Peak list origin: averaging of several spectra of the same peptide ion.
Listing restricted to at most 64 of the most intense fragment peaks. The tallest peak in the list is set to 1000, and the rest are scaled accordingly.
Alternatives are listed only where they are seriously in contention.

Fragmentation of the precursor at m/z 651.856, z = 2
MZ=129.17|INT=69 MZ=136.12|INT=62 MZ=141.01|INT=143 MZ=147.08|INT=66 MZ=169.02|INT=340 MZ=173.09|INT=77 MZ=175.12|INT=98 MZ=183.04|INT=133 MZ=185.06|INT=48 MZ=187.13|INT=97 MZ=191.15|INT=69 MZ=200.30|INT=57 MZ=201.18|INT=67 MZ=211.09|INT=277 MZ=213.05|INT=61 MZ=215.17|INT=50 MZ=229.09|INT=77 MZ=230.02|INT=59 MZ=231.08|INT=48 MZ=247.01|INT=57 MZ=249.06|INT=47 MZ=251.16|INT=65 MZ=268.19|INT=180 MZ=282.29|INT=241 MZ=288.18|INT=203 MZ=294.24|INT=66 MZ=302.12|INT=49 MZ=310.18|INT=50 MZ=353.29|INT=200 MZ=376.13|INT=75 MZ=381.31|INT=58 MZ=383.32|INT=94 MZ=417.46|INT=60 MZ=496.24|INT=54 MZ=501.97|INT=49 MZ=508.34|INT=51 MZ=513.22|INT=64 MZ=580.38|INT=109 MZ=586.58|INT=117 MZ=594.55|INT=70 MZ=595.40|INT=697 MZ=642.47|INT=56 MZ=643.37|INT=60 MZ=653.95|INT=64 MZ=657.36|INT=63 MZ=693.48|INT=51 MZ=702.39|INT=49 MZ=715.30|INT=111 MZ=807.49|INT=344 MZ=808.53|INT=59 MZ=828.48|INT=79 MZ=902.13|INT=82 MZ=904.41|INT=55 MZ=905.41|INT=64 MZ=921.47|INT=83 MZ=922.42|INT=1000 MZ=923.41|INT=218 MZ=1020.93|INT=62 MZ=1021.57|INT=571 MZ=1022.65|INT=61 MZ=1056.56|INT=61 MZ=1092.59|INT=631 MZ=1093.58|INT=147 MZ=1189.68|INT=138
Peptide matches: {"LPAVN(+0.98)NIYELR": "95%", "LPAVNN(+0.98)IYELR": "5%"}
The site of the modification is ambiguous.
PTMs: deamidation on N5
Elemental formula: C59H95N15O18
Cleavages seen: 9 of 10
From protein: Elongation factor 4 (lepA, P60785)
Marked peaks (first sequence): 175.12 = y1; 288.18 = y2; 580.38 = y4; 693.48 = y5; 807.49 = y6; 922.42 = y7; 1021.57 = y8; 1092.59 = y9; 1189.68 = y10; 595.40 = y10(2+); 211.09 = b2; 282.29 = b3; 381.31 = b4; 496.24 = b5; 904.41 = y7-H2O; 905.41 = y7-NH3; 586.58 = y10-H2O(2+); 183.04 = a2; 353.29 = a4; 136.12 = imm(Y); 808.53 = y6 iso1; 923.41 = y7 iso1; 1022.65 = y8 iso1; 1093.58 = y9 iso1

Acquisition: Taxon: Escherichia coli. Precursor fragmentation: HCD. Fragment masses are of low resolution, good to about 0.5 m/z.